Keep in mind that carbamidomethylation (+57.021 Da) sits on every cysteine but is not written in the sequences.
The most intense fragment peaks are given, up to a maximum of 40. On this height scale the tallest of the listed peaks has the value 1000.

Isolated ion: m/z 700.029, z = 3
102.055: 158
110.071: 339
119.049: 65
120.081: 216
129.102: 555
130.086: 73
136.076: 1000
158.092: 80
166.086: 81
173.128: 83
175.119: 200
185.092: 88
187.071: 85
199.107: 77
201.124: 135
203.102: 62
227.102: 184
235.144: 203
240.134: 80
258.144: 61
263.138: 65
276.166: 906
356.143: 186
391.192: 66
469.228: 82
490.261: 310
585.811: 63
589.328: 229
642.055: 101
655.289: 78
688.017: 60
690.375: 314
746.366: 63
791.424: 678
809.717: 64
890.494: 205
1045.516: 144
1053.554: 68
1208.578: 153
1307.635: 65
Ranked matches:
  VYKPEEIGEYVTTVVDTR - 0.99
Mods: none
Molecular formula: C94H148N22O32
Share of listed intensity explained: 76%
Cleavages seen: 11 of 17
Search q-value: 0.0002
Interpreted peaks: imm. Y 136.08, y2 276.17, y7 791.42, y6 690.38, y4 490.26, y5 589.33, y8 890.49, a2 235.14, y1 175.12, internal PEE 356.14, internal PE 227.10, imm. E 102.06, b10 1208.58, b9 1045.52, internal VT 201.12, internal TT-18 185.09, internal GE 187.07, internal VT-28 173.13, internal PEEI 469.23, y1-17 158.09, internal PEEIGE 655.29, internal PE-28 199.11, y9 1053.55, y3 391.19, b2 263.14, b6 746.37, internal TT 203.10

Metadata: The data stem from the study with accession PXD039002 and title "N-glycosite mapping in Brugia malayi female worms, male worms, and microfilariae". Origin (species): Brugia malayi. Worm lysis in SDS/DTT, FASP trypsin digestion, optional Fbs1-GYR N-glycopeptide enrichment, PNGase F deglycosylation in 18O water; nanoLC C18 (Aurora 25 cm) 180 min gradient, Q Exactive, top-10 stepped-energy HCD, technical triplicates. Sample details: material: whole worms; time: adult male; treatment: PNGase F deglycosylation in 18O water; extract: total tryptic peptides (no enrichment). Enzyme used for proteolysis: trypsin. Recorded on Q Exactive.